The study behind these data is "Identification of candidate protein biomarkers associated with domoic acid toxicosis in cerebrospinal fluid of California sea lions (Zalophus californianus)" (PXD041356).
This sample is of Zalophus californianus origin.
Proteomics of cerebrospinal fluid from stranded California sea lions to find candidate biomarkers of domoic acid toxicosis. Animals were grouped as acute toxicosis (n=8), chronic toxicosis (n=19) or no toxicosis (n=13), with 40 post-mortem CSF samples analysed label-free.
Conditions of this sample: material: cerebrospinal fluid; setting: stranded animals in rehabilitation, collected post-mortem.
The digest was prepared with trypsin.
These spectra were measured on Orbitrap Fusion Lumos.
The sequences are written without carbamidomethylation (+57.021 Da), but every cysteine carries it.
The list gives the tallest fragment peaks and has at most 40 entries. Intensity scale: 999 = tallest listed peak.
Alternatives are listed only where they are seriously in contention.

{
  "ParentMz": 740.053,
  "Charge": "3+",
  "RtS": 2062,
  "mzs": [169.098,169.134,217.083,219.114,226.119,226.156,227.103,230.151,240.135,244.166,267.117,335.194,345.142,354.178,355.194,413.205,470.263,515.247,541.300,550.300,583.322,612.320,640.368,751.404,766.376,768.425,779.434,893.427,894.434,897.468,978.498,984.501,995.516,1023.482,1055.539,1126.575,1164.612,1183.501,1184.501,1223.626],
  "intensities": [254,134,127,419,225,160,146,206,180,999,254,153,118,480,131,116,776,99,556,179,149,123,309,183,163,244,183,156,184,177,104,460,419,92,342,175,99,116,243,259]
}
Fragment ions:
244.17 y2
470.26 y4
541.30 y5
640.37 y6
768.43 y7
897.47 y8
984.50 y9
1055.54 y10
1126.58 y11
1223.63 y12
612.32 y12 2+
230.15 b2
583.32 b5
995.52 b9
226.16 y2-H2O
355.19 y3-H2O
751.40 y7-NH3
978.50 b9-NH3
169.10 internal PA
217.08 internal SE
226.12 internal PQ
227.10 internal EP
240.14 internal PAA
345.14 internal SEQ
354.18 internal PQQ
413.21 internal PVSE
550.30 internal PQQPV
Candidate peptides:
1. TKPQQPVSEPAASEQVAPEPK - 99%
Modified residues: none | Chemical formula: C96H156N26O34 | Monoisotopic mass: 2217.1277 Da | Explained intensity: 77% | Bond coverage: 12 of 20 | Protein match: Rabphilin-3A (RPH3A, A0A6J2BG67) | Position in protein: 229-249 | Protein's organism: Zalophus californianus | Stretches of unproven order: T1-K2, P3-Q5, P6-E9, P18-E19, P20-K21